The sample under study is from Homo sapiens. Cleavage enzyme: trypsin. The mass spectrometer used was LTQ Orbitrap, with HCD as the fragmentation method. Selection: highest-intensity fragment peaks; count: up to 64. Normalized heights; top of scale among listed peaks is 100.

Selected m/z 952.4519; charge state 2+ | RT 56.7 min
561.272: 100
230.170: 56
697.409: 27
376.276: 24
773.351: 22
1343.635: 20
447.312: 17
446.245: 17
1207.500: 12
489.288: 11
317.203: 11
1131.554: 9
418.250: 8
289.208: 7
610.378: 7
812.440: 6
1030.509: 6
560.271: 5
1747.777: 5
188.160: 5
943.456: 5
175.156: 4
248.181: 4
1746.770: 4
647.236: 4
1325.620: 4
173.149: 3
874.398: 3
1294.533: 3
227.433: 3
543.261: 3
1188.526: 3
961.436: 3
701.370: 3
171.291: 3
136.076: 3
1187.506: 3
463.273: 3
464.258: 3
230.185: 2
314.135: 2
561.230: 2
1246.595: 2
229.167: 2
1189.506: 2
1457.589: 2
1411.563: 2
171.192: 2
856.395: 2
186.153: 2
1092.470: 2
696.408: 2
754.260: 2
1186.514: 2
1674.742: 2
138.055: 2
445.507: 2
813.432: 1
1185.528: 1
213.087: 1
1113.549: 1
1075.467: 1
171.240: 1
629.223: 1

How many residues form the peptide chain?
13 residues in total.

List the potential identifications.
  (+229.16)-SEDPDTSMDSYAK(+229.16) (prob. 99%)

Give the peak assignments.
imm(Y) at 136.08; DP internal at 213.09; intact tag at 230.17; a(1) at 289.21; PDT internal at 314.14; b(1) at 317.20; y(1) at 376.28; a(2) at 418.25; b(2) at 446.25; y(2) at 447.31; b(3)-H2O at 543.26; b(3) at 561.27; y(3) at 610.38; PDTSMD internal at 647.24; y(4) at 697.41; b(5) at 773.35; y(5) at 812.44; b(6)-H2O at 856.40; b(6) at 874.40; prec-H2O 2+ at 943.46; b(7) at 961.44; y(7) at 1030.51; b(8) at 1092.47; y(8)-H2O at 1113.55; y(8) at 1131.55; b(9) at 1207.50; b(10) at 1294.53; y(10)-H2O at 1325.62; y(10) at 1343.64; b(11) at 1457.59